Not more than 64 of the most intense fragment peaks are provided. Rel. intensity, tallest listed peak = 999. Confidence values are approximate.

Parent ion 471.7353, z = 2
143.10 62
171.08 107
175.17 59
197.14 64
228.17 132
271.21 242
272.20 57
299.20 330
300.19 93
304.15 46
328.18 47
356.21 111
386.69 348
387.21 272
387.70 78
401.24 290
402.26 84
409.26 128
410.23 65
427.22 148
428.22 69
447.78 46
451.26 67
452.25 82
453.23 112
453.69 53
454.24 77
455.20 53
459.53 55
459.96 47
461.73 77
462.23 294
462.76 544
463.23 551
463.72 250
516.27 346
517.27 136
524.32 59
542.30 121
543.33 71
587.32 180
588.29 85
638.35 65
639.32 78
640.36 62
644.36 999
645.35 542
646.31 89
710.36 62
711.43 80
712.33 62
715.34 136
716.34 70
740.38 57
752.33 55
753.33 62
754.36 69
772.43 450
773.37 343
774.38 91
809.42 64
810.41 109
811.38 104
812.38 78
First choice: GLGAGADPER, 99%
Mods: none
Chemical formula: C38H63N13O15
Theoretical neutral mass: 941.4567 Da
Precursor mass error: -0.6 ppm
Share of listed intensity explained: 61%
Bond coverage: 8 of 9
Organism: Bifidobacterium longum
Peaks accounted for: {"a2+": 143.10, "b2+": 171.08, "y1+": 175.17, "b3+": 228.17, "a4+": 271.21, "b4+": 299.20, "y2+": 304.15, "a5+": 328.18, "b5+": 356.21, "y8++": 386.69, "y3+": 401.24, "y3+ isotope": 402.26, "b6-H2O+": 409.26, "b6+": 427.22, "prec-H2O++": 463.23, "y4+": 516.27, "y4+ isotope": 517.27, "b7-H2O+": 524.32, "b7+": 542.30, "y5+": 587.32, "y5+ isotope": 588.29, "b8+": 639.32, "y6+": 644.36, "y6+ isotope": 645.35, "y7+": 715.34, "y7+ isotope": 716.34, "a9+": 740.38, "y8-H2O+": 754.36, "y8+": 772.43}

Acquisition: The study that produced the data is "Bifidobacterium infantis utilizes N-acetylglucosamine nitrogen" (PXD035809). Species listed for the study: Bifidobacterium longum subsp. infantis and Bifidobacterium longum subsp. infantis ATCC 15697 = JCM 1222 = DSM 20088. Proteolysis was carried out with trypsin. Tandem mass spectra were obtained on Orbitrap Fusion. The fragment scans are low resolution (about ±0.5 m/z).